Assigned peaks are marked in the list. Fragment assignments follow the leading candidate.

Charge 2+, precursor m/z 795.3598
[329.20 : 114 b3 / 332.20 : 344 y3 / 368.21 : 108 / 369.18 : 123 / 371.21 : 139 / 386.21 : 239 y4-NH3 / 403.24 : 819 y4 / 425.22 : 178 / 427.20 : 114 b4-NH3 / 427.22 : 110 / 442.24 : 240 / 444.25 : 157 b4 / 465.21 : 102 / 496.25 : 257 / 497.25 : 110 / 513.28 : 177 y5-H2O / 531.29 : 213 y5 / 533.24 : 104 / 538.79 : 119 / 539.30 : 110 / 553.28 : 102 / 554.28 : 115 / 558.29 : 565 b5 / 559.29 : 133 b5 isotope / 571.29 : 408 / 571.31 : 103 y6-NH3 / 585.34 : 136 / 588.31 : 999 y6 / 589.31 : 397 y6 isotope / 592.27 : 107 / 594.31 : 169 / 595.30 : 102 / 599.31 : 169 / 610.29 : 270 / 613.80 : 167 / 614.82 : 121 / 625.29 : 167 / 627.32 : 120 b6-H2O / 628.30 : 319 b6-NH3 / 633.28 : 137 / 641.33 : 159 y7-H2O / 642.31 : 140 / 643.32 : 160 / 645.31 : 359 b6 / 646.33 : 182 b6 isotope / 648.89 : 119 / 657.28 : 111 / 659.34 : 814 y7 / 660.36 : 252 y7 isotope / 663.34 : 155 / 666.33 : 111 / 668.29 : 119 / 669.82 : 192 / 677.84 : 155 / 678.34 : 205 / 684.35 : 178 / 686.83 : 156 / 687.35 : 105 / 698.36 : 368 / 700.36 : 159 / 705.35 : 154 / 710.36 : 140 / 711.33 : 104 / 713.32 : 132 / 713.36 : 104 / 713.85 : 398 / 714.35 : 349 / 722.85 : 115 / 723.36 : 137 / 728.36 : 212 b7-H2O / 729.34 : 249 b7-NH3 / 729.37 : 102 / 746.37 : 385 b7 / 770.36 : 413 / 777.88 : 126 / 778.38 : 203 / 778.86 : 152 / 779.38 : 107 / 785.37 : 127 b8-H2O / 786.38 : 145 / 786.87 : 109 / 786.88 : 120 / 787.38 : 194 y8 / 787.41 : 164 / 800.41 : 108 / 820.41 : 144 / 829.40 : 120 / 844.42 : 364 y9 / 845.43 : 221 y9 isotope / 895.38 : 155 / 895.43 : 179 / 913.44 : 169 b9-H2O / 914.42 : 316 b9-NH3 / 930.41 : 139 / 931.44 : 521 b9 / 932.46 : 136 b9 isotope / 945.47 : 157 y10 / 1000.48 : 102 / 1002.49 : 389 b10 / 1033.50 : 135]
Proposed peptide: TNIDNSTGQAGQANAQ (confident, 99%)
Monoisotopic mass: 1588.7077 Da; Error: -1.7 ppm; Taxon: Saccharomyces cerevisiae; Neutral mass: 1588.705 Da; Specificity: one end was not made by the enzyme

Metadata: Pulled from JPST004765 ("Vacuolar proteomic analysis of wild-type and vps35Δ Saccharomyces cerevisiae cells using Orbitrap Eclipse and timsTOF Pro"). Source species: Saccharomyces cerevisiae. Sample details: strain: BY4741; material: isolated vacuoles; genotype: vps35 deletion; time: stationary phase. Cleavage enzyme: trypsin. Low-resolution MS/MS; allow 0.5 m/z on fragment masses.